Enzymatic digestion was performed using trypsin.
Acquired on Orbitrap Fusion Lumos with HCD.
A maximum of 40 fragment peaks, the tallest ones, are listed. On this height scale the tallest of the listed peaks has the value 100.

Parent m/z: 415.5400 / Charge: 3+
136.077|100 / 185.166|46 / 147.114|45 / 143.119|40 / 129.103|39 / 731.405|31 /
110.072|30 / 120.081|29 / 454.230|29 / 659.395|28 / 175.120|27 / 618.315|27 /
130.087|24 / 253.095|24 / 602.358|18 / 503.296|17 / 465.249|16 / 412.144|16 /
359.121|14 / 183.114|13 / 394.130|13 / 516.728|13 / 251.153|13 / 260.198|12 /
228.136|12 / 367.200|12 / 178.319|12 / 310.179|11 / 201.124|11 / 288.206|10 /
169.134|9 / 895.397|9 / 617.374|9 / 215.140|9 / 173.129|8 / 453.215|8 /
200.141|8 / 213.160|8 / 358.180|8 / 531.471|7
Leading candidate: VIHN(+0.98)YYSGYK
Probability correct: 65%
Other possibilities: VLHN(+0.98)YYSGYK (30%)
The I/L forms fit the peaks equally well.
Measured neutral mass: 1243.598 Da
Ion assignments (top candidate):
m/z 147.114: y1
m/z 310.179: y2
m/z 367.200: y3
m/z 454.230: y4
m/z 895.397: y7
m/z 516.728: y8^2
m/z 213.160: b2
m/z 465.249: b4
m/z 129.103: y1-H2O
m/z 130.087: y1-NH3
m/z 185.166: a2
m/z 251.153: int. IH
m/z 253.095: int. HN(+0.98)
m/z 110.072: H immonium
m/z 136.077: Y immonium